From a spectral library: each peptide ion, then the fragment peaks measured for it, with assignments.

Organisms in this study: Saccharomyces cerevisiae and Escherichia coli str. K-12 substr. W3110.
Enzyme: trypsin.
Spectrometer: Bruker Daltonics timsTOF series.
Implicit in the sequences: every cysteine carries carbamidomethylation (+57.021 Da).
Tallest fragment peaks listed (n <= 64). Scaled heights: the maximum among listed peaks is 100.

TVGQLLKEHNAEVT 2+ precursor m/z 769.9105
289.120  2
316.128  3
368.207  2
379.705  2
386.208  4 b4
410.239  2
412.251  3
422.152  2
461.745  3
471.301  3
481.275  8 b5-H2O
499.287  3 b5
506.751  2
547.799  3
559.786  2
580.274  3
594.364  3 b6-H2O
596.326  12 b11²⁺
604.310  3
646.846  4
652.330  8 b12-NH3²⁺
659.851  3
660.848  46 b12²⁺
661.336  3 y12-NH3²⁺
668.845  6
680.288  2
683.850  4
696.389  8
709.300  3
709.318  2
709.343  2
726.855  3
733.896  2
738.383  2
747.416  3
761.401  17 precursor-NH3²⁺
771.944  2
772.379  8
799.352  3 y7
807.461  3
808.399  3
822.402  4
869.523  5 b8
893.487  2
920.497  5
921.472  4
927.449  7 y8
935.489  5
991.545  3
1006.561  10 b9
1040.548  2 y9
1119.611  13
1120.583  25
1153.632  3 y10
1154.626  4 y10 isotope
1191.643  26 b11
1219.642  19
1338.694  12 y12
1401.748  9 b13-H2O
1419.755  39 b13
1520.800  12
1538.815  100 precursor
1538.890  7
1541.804  35
Chance of being right: 0.99

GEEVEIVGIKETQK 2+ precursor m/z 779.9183
275.171  2 y2
298.105  1 b3-H2O
316.117  6 b3
376.218  4 y3
382.126  1
387.187  2 a4
415.179  3 b4
445.154  2
505.259  3 y4
508.307  1 y9²⁺
516.224  1
526.219  2 b5-H2O
544.220  7 b5
611.291  3
622.359  3 y11²⁺
622.882  1
627.335  1
629.316  1 a6
629.346  1
633.354  8 y5
633.377  2
657.308  8 b6
714.333  1
746.445  4 y6
756.379  4 b7
785.446  2 y7-H2O
803.460  17 y7
813.390  2 b8
827.411  1
884.515  2 y8-H2O
902.526  20 y8
926.482  1 b9
1015.612  11 y9
1144.656  14 y10
1243.716  2 y11
1354.747  1 y12-H2O
1372.764  5 y12
1522.787  2
1540.808  7
1558.694  2
1558.825  100 precursor
1561.833  7
Chance of being right: 0.99